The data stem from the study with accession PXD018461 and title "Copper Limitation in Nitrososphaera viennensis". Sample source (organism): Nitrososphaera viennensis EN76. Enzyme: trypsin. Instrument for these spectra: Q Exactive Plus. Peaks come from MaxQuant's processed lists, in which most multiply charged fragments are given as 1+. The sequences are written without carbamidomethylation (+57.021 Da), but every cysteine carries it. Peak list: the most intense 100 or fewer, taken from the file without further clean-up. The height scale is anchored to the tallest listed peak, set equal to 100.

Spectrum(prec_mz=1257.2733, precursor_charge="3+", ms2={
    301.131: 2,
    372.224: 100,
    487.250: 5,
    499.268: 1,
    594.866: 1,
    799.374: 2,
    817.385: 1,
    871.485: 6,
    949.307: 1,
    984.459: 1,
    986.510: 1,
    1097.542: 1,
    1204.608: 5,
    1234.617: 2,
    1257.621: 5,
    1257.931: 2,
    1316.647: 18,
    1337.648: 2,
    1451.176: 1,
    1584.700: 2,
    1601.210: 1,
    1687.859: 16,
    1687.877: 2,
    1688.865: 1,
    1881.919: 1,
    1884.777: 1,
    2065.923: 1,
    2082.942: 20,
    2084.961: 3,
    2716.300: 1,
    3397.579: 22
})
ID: VVWNNADNAIHTATSGTGASDPNSGKAFDTGLIDPGAK (0.60)
Neutral mass: 3768.798 Da
Ion assignments: internal-WN = 301.131, y4 = 372.224, y5 = 487.250, b4 = 499.268, b7 = 799.374, b16-H2O++ = 817.385, y9 = 871.485, b9 = 984.459, y10 = 986.510, b10 = 1097.542, y12 = 1204.608, y17 = 1687.859, y17 M+1 = 1688.865, b21-NH3 = 2065.923, b21 = 2082.942